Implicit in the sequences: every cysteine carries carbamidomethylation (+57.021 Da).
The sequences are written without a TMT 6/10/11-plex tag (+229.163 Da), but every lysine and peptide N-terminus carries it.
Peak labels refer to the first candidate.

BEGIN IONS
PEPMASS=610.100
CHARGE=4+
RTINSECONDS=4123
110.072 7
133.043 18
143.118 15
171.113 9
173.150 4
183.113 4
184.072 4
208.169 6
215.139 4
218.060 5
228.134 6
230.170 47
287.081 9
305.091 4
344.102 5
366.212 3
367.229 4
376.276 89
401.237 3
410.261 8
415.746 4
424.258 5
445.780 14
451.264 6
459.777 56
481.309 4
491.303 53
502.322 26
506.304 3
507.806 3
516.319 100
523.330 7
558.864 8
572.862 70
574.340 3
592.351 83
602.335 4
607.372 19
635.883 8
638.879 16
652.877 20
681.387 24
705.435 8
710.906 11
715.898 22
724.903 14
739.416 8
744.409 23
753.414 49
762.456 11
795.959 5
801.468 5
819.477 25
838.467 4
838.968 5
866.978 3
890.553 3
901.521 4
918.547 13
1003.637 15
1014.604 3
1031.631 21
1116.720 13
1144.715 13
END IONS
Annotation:
376.276: y1 +K
491.303: y2 +D
592.351: y3 +T
705.435: y4 +L
762.456: y5 +G
819.477: y6 +G
367.229: b1 +H
523.330: b2 +R
424.258: b5++ +PQV
918.547: b6 +A
459.777: b6++
1031.631: b7 +I
516.319: b7++
1144.715: b8 +I
572.862: b8++
652.877: b9++ +C
681.387: b10++ +G
724.903: b11++ +S
753.414: b12++ +G
838.467: b14++ +LG
866.978: b15++ +G
574.340: y3-H2O
801.468: y6-H2O
401.237: y6-H2O++
506.304: b2-NH3
366.212: b4-NH3++
415.746: b5-NH3++
901.521: b6-NH3
451.264: b6-NH3++
1014.604: b7-NH3
507.806: b7-NH3++
715.898: b11-H2O++
744.409: b12-H2O++
890.553: a6
1003.637: a7
1116.720: a8
143.118: int(VA-CO)
171.113: int(VA)
215.139: int(LT)
218.060: int(CG)
228.134: int(QV)
287.081: int(CGS-H2O)
305.091: int(CGS)
110.072: Imm-H
133.043: Imm-C(cam)
230.170: tag ion
838.968: b14++ isotope
Proposed sequence: HRPQVAIICGSGLGGLTDK 99%
PTMs: only the fixed ones
Formula: C100[13C]8H183N29[15N]2O30S
Backbone bonds with an ion: 16 of 18
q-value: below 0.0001
From protein: Purine nucleoside phosphorylase (PNP, P00491)
Protein positions: 23-41
Taxon: Homo sapiens
Neutral mass: 2436.371 Da
Order taken from the database: P3-V5

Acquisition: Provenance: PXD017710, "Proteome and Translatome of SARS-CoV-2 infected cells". The sample originates from Homo sapiens. Sample conditions: run type: fraction series; material: cells; fraction: 7. Proteins were proteolysed with trypsin. These are HCD spectra acquired on Q Exactive HF.